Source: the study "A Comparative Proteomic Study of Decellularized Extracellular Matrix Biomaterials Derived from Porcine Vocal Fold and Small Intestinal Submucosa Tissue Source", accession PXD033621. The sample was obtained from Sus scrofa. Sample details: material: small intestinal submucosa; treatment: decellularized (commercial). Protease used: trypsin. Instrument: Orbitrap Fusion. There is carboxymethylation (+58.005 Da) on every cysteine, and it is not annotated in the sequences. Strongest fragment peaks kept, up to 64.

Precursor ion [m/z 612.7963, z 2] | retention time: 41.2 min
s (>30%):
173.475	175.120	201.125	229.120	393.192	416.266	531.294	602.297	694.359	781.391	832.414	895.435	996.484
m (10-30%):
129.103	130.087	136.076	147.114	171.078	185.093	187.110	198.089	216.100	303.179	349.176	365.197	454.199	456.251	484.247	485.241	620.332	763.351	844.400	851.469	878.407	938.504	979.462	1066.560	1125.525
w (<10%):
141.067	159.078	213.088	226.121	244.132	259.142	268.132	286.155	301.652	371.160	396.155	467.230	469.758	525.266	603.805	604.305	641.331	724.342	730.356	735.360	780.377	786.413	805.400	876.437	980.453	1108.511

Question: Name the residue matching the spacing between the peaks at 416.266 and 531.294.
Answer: The step is 115.028; aspartate (D) has residue mass 115.027 and matches it.

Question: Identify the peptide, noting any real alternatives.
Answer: VETNSYDIQR (confident)

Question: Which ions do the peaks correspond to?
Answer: imm. Y at 136.076, y1 at 175.120, int. TN-18 at 198.089, a2 at 201.125, int. TN at 216.100, b2 at 229.120, y2-17 at 286.155, y2 at 303.179, y3 at 416.266, y4 at 531.294, y5 at 694.359, y6 at 781.391, y7-17 at 878.407, y7 at 895.435, y8-17 at 979.462, y8 at 996.484, y9-17 at 1108.511, y9 at 1125.525

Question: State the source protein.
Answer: Villin-1 (VIL1, Q29261), residues 129 to 138; it is shared, with other genes numbering 5.